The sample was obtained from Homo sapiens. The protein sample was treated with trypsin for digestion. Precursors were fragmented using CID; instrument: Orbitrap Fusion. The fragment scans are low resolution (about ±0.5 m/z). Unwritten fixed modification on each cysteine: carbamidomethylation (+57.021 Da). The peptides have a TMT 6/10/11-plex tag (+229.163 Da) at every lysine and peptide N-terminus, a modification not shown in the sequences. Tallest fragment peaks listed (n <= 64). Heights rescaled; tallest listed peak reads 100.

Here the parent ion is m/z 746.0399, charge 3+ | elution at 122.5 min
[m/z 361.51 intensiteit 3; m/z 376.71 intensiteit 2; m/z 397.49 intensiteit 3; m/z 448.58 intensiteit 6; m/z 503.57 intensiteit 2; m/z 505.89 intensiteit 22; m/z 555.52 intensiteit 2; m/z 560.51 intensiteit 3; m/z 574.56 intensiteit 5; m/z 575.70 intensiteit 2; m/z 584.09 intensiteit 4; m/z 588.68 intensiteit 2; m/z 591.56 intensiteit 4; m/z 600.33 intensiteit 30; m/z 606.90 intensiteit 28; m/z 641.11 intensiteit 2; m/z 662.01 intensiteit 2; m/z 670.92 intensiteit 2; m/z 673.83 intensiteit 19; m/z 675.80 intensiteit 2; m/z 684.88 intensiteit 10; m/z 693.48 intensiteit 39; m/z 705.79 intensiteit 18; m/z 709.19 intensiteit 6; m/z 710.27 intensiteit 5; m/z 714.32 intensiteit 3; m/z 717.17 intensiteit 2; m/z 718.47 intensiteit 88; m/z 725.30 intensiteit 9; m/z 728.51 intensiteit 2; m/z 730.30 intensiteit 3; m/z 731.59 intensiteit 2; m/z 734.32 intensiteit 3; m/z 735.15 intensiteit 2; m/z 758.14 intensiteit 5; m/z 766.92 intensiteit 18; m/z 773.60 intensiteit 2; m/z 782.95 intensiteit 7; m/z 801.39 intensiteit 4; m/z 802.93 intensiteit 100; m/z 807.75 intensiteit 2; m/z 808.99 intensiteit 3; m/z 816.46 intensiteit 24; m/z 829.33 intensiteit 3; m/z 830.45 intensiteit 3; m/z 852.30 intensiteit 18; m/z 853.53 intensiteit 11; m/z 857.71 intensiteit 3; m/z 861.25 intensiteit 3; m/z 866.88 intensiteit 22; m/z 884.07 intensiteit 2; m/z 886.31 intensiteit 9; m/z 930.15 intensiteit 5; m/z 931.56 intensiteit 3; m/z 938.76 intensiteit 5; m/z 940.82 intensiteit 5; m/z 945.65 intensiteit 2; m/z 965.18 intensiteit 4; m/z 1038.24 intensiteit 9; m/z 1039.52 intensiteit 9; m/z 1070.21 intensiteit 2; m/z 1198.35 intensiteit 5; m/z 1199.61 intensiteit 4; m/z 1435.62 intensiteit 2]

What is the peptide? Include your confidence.
CIAVEPGNQWFVTGSADR
Match confidence: high, 99%

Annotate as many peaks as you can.
b5: 802.93
b13^2+: 866.88
b4: 673.83
y7: 705.79
b14-H2O^2+: 886.31
y4: 448.58
y13-H2O^2+: 709.19
b3: 574.56
y10^2+: 584.09
y3: 361.51
b3 M+1: 575.70